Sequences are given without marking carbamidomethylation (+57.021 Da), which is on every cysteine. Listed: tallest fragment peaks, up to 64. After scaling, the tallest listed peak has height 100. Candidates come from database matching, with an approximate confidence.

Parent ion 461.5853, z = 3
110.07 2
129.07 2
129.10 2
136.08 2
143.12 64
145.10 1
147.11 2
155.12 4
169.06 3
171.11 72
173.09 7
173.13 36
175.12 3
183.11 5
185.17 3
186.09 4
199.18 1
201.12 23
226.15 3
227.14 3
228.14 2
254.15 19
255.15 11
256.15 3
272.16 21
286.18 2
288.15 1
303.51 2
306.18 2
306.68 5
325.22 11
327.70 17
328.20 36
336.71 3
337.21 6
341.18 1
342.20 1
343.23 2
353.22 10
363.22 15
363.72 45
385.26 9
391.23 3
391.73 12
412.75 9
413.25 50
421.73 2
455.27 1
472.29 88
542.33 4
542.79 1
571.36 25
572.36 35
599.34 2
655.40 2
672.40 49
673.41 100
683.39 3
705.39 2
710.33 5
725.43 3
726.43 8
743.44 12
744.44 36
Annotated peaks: 110.07 -> immonium H | 129.10 -> y1-H2O | 136.08 -> immonium Y | 147.11 -> y1 | 169.06 -> b2-NH3 | 186.09 -> b2 | 421.73 -> y7(2+) | 542.33 -> y5 | 542.79 -> y9(2+) | 599.34 -> y10(2+) | 705.39 -> y6
Putative peptide: GQLIEHYPANLK
Confidence: very likely, 90%
Modified residues: none
Theoretical neutral mass: 1381.7354 Da
Bond coverage: 6 of 11
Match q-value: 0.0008
Protein: Adenylosuccinate synthetase (purA, A0ABT6TRT8)
Measured neutral mass: 1381.734 Da

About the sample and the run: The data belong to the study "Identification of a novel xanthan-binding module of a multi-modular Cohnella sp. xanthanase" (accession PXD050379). The sample was sourced from Cohnella sp. The sample: strain: 56 VKM B-36720; genome: JAZDQE000000000; material: culture supernatant (secretome); extract: in-gel tryptic digest. Digestion enzyme: trypsin. The peptide ions were fragmented by HCD; the mass spectrometer was Q Exactive HF.